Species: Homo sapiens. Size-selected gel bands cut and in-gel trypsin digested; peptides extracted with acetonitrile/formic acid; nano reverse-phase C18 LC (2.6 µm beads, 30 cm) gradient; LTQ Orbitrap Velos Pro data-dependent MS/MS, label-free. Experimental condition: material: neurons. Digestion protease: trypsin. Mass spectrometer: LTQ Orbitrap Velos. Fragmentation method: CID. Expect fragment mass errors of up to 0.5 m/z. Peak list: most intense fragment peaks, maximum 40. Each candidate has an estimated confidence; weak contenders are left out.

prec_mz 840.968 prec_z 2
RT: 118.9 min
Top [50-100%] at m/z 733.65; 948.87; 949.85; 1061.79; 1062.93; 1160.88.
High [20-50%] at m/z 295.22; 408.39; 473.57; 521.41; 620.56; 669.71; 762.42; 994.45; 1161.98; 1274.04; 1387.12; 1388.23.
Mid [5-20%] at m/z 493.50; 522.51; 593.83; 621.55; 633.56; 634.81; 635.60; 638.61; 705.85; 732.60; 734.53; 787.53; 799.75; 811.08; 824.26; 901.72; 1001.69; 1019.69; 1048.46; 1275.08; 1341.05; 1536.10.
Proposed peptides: {"FM(+15.99)ILVLPVVFETEK": "likely, 70%"}
Observed mass: 1679.921 Da
Assigned peaks:
ion	m/z
b2+	295.22
b3+	408.39
a4+	493.50
b4+	521.41
b5+	620.56
b5+ iso1	621.55
b6+	733.65
a8+	901.72
y8+	948.87
y8+ iso1	949.85
y9+	1061.79
y9+ iso1	1062.93
y10+	1160.88
y11+	1274.04
y11+ iso1	1275.08
y12+	1387.12
y12+ iso1	1388.23